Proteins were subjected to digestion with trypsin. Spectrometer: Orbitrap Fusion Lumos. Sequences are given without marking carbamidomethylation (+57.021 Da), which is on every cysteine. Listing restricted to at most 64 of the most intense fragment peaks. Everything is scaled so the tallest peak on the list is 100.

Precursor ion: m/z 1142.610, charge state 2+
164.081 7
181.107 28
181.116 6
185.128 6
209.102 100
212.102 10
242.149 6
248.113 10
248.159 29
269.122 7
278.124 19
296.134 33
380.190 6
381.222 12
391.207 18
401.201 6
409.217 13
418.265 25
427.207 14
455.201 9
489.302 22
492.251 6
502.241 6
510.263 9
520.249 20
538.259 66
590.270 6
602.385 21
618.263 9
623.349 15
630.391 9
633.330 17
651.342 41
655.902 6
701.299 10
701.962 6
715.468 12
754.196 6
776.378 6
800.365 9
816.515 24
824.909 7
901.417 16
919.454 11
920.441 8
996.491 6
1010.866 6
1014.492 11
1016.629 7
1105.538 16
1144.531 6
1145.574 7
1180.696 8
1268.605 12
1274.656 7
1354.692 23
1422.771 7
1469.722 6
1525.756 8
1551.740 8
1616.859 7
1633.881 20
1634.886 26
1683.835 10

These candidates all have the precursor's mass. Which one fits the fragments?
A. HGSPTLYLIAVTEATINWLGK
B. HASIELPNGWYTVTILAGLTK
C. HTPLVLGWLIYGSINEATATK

B fits best.

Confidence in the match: 0.99
What each peak is:
* 209.10 = b2
* 538.26 = b5
* 651.34 = b6
* 296.13 = b3
* 248.16 = y2
* 181.11 = a2
* 1634.89 = y15 iso1
* 418.27 = y4
* 816.52 = y8
* 489.30 = y5
* 602.39 = y6
* 1633.88 = y15
* 520.25 = b5-H2O
* 278.12 = b3-H2O
* 391.21 = b4-H2O
* 633.33 = b6-H2O
* 1105.54 = b10
* 623.35 = a6
* 409.22 = b4
* 381.22 = a4
* 715.47 = y7
* 1268.61 = b11
* 919.45 = b9
* 212.10 = internal-PN
* 618.26 = internal-PNGWY
* 510.26 = a5
* 455.20 = internal-PNGW
* 1551.74 = b14-H2O
* 1616.86 = y15-NH3
* 1016.63 = y10
* 269.12 = internal-PNG
* 401.20 = internal-ASIE
* 776.38 = b14-H2O(2+)
* 242.15 = internal-LAG
* 185.13 = internal-LA